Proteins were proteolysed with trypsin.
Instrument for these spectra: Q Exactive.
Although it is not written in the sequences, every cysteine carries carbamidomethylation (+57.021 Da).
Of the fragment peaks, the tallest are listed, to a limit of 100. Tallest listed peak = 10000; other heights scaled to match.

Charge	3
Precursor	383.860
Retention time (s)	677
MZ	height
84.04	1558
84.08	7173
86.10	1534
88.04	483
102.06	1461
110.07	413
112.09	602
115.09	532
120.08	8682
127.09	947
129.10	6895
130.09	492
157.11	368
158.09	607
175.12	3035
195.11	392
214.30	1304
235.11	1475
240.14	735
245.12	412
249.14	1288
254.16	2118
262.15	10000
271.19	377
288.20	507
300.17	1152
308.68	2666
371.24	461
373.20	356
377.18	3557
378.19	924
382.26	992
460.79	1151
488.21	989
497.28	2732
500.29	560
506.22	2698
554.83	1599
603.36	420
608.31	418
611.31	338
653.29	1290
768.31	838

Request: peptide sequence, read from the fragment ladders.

The uncharged mass of the precursor at m/z 383.860 (3+) is 1148.558 Da.

Start at 19.018 (water plus a proton) and follow the y series from the C-terminus:
y1 175.12: +156.10 = R
y2 262.15: +87.03 = S
y3 377.18: +115.03 = D
y4 506.22: +129.04 = E
y5 653.29: +147.07 = F
y6 768.31: +115.02 = D
MH+ minus the last y ion: 381.26 = an unresolved gap

Take a proton (1.007) as the start and read the b series from the N-terminus:
b2 254.16: +253.15 = a gap consistent with P + R
b3 382.26: +128.10 = K
b4 497.28: +115.02 = D

Result: {253.15}KDFEDSR, incomplete where a mass is shown.

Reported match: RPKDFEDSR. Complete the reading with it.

253.15 = RP (calculated 253.154)
The whole peptide comes to 1148.557 Da, against 1148.558 measured.

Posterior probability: 99%
Fragment matches: 262.15 = y2 | 120.08 = immonium F | 84.08 = immonium K-17 | 377.18 = y3 | 175.12 = y1 | 497.28 = b4 | 506.22 = y4 | 254.16 = b2 | 84.04 = immonium E-18 | 102.06 = immonium E | 653.29 = y5 | 249.14 = b4^2 | 382.26 = b3 | 488.21 = y4-18 | 378.19 = prec-17^3 | 768.31 = y6 | 240.14 = b4-18^2 | 158.09 = y1-17 | 112.09 = immonium R-17 | 88.04 = immonium D | 245.12 = y2-17 | 157.11 = y1-18